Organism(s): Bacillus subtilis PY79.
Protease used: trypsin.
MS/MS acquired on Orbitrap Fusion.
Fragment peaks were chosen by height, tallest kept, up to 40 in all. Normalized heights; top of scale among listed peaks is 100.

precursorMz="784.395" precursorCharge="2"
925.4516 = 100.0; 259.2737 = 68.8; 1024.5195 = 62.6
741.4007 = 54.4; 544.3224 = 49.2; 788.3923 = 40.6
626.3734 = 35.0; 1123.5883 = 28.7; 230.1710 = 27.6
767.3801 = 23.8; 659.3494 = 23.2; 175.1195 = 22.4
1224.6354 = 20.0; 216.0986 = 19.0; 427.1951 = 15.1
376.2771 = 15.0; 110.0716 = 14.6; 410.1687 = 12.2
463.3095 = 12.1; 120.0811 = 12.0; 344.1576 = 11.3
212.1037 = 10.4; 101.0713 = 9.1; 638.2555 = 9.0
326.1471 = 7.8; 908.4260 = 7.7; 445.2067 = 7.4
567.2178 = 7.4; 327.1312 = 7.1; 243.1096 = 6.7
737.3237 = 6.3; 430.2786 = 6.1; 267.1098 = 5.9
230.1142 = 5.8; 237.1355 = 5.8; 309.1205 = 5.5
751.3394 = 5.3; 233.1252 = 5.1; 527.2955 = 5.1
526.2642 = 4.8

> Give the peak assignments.
mz,ion
925.45,y8
1024.52,y9
544.32,y5
788.39,y7
1123.59,y10
659.35,y6
175.12,y1
1224.64,y11
216.10,b2
427.20,b4-H2O
110.07,immonium H
344.16,b3
212.10,internal QT-H2O
101.07,immonium Q
326.15,b3-H2O
908.43,y8-NH3
445.21,b4
327.13,b3-NH3
243.11,internal NQ
430.28,y4
267.11,internal HE
230.11,internal QT
237.14,internal VH
527.30,y5-NH3
526.26,b5-H2O

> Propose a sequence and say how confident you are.
TNQTVVHEDNAAIR
Posterior probability: 0.99

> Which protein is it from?
Large ribosomal subunit protein uL30 (rpmD, P19947), residues 31 to 44.

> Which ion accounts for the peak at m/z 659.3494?
m/z 659.3494 is assigned as y6, that is, the last 6 residues (DNAAIR), charge 1+.

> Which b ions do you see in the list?
b2, b3 and b4.